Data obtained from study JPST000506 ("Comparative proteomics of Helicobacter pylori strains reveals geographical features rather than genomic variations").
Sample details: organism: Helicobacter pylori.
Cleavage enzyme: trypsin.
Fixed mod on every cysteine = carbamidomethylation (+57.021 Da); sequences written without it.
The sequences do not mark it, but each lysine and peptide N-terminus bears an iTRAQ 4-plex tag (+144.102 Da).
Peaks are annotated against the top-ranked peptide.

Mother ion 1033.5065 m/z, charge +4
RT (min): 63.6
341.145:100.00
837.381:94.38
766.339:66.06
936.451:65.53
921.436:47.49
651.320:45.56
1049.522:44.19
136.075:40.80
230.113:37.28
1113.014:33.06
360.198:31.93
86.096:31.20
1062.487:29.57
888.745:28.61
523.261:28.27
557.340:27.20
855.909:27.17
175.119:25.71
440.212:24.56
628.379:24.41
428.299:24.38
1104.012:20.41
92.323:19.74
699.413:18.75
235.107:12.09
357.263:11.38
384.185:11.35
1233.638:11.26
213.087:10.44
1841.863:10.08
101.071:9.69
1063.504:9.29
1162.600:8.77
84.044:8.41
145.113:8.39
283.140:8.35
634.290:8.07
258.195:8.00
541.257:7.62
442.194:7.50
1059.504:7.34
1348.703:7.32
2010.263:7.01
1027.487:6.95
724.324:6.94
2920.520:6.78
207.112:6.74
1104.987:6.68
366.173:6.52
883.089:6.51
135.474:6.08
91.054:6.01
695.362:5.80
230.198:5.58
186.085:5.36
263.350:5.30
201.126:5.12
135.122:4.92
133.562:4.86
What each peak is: 175.119 [y1], 360.198 [y3], 523.261 [y4], 651.320 [y5], 766.339 [y6], 837.381 [y7], 936.451 [y8], 1049.522 [y9], 1162.600 [y10], 1233.638 [y11], 258.195 [b1], 357.263 [b2], 428.299 [b3], 557.340 [b4], 628.379 [b5], 699.413 [b6], 855.909 [b15(2+)], 1841.863 [b16], 921.436 [b16(2+)], 1062.487 [b20(2+)], 1113.014 [b21(2+)], 634.290 [y5-NH3], 1104.012 [b21-H2O(2+)], 230.198 [a1], 186.085 [internal GQ], 207.112 [internal YA-CO], 213.087 [internal PD], 230.113 [internal GAT], 235.107 [internal YA], 283.140 [internal PGGA], 341.145 [internal PDQ], 384.185 [internal PGGAT], 440.212 [internal PDQV], 442.194 [internal TPDQ], 84.044 [imm E-H2O], 86.096 [imm L/I], 101.071 [imm Q], 136.075 [imm Y]
Rank 1: IVAEAACAEGETIHNMPGGATPDQVYAALLVADQYGQR
Assignment confidence: 0.99
Chemical formula: C175[13C]3H280N49[15N]O59S2 | Intensity explained: 86% | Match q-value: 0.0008 | Order not shown by the fragments: C7-N15, P17-A20, P22-A27, G36-Q37